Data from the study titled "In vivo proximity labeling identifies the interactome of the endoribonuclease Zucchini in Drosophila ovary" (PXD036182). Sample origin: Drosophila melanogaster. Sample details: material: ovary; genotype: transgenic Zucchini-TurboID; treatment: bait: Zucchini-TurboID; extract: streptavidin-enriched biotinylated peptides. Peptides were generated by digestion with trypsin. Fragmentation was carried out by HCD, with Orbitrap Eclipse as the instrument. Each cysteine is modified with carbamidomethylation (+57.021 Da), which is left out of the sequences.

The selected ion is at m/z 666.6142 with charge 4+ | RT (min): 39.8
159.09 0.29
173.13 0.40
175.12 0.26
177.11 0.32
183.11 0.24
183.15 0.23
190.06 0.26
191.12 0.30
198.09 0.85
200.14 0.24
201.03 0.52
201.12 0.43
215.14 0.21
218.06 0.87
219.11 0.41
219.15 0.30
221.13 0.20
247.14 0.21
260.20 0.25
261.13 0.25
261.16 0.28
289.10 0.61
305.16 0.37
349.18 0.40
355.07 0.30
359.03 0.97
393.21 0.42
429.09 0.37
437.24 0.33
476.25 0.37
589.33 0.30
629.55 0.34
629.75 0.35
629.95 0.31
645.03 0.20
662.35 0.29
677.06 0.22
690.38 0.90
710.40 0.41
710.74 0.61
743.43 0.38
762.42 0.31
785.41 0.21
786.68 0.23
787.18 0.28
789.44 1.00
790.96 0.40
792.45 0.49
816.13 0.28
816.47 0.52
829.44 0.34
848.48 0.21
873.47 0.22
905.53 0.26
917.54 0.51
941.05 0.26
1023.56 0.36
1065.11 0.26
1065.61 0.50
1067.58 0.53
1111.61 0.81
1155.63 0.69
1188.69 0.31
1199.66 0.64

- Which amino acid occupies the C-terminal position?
  That is lysine (K).

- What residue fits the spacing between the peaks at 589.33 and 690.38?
  The step is 101.05; threonine (T) has residue mass 101.05 and matches it.

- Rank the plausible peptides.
  GCAFVTFATKHAAISAIKVTLSQNK
Certainty: 99%

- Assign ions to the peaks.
  y2 (261.16); y4 (476.25); y5 (589.33); y6 (690.38); y7 (789.44); y8 (917.54); y11 (1188.69); y15++ (790.96); y17++ (905.53); y18++ (941.05); y20++ (1065.11); y20+++ (710.40); y21+++ (743.43); y22+++ (792.45); y23+++ (816.13); b2 (218.06); b3 (289.10); a2 (190.06); y20+++ M+1 (710.74); y23+++ M+1 (816.47); y20++ M+1 (1065.61)

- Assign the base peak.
  The ion y7 gives the peak at m/z 789.44; it corresponds to the last 7 residues (VTLSQNK), charge 1+.

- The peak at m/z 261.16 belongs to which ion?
  The ion y2 accounts for m/z 261.16: the last 2 residues (NK), charge 1+.